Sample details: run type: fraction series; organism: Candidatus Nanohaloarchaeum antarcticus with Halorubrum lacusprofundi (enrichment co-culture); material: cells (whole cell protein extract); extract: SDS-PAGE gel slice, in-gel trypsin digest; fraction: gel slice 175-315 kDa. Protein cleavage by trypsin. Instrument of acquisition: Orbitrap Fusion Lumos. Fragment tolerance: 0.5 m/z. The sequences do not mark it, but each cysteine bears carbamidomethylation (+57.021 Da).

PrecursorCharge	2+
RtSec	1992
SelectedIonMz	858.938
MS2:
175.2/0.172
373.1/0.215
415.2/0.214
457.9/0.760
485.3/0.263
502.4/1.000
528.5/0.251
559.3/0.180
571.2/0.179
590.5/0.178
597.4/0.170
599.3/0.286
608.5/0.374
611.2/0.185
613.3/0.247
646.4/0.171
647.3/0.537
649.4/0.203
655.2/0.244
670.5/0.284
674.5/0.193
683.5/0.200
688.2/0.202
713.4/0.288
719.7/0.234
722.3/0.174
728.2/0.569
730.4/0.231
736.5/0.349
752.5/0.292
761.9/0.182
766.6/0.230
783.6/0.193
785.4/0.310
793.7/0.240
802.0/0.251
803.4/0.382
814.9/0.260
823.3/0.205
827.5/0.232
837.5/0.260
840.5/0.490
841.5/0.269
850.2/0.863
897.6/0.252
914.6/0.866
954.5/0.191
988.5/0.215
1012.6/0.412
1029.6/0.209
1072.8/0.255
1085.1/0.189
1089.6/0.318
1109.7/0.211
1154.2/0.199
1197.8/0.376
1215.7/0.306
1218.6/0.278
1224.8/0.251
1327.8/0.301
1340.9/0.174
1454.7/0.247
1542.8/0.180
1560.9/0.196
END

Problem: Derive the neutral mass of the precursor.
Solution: 1715.861 Da, obtained as 2 × (m/z − 1.00728).

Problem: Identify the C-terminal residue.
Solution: Arginine, written R.

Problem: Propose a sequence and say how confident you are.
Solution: MLQESVDALLDNGRR
Estimated probability: 0.99
Other candidates: nothing close

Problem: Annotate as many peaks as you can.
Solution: 502.4 -> y4; 914.6 -> y8; 850.2 -> parent-18^2+; 457.9 -> y8^2+; 1012.6 -> y9-17; 803.4 -> b7; 608.5 -> y11^2+; 785.4 -> b7-18; 1215.7 -> y11; 1327.8 -> y12-17; 713.4 -> y6-17; 599.3 -> y5-18 or y11-18^2+; 670.5 -> b6-18; 485.3 -> b4-17; 897.6 -> y8-17; 793.7 -> y14^2+; 730.4 -> y6; 373.1 -> b3; 1029.6 -> y9; 1542.8 -> b14; 175.2 -> y1